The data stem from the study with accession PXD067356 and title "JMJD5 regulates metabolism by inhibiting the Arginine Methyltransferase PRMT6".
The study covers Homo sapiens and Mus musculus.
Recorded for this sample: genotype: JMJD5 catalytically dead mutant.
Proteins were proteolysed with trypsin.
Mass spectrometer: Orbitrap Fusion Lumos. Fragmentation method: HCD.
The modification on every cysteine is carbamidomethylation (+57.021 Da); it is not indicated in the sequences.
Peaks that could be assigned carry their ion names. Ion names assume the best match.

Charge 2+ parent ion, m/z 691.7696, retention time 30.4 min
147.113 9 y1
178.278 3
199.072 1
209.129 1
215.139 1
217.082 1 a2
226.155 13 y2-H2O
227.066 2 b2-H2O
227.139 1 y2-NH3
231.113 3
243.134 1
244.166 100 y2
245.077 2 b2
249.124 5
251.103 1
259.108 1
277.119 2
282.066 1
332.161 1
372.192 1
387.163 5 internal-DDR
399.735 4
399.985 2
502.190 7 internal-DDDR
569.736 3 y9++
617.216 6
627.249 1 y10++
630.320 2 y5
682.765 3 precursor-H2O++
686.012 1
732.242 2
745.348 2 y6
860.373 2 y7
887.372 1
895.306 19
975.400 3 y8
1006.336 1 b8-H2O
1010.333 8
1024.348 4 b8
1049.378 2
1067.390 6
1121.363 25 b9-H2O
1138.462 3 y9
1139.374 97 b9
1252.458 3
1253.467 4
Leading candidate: EDYDDDRDDPK, probability 99%
PTMs: none | Molecular formula: C55H79N15O27 | Cleavages seen: 9 of 10 | Observed mass: 1381.525 Da | Cleavage: one end was not made by the enzyme | Order taken from the database: R7-D8